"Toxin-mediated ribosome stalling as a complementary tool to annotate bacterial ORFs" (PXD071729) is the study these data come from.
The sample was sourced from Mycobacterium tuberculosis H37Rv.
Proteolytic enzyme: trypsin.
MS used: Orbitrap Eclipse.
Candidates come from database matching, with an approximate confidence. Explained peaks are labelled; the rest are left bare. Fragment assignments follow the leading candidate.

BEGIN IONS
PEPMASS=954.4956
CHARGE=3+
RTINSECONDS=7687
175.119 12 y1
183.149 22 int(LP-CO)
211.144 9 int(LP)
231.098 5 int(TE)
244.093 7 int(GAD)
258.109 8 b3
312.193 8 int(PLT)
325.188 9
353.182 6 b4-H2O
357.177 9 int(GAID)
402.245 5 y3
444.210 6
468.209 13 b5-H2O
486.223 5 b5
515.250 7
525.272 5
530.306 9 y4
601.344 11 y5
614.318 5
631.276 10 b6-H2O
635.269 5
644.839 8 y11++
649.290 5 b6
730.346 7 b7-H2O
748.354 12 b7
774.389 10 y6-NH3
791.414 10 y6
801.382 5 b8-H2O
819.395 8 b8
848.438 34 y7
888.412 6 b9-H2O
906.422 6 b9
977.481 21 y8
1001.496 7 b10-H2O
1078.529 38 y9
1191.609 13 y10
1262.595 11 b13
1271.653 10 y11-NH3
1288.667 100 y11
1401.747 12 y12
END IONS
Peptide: EGAIDYVASLGADVVLPLTEGW(kyn)AQQVR
Confidence in the match: 90%
Modified residues: oxidation to kynurenine on W22; Theoretical neutral mass: 2860.4607 Da; Bond coverage: 18 of 26; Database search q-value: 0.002; Precursor neutral mass: 2860.465 Da; Residues whose order the peaks leave open: E1-A3, I4-D5, L10-D13, Q25-V26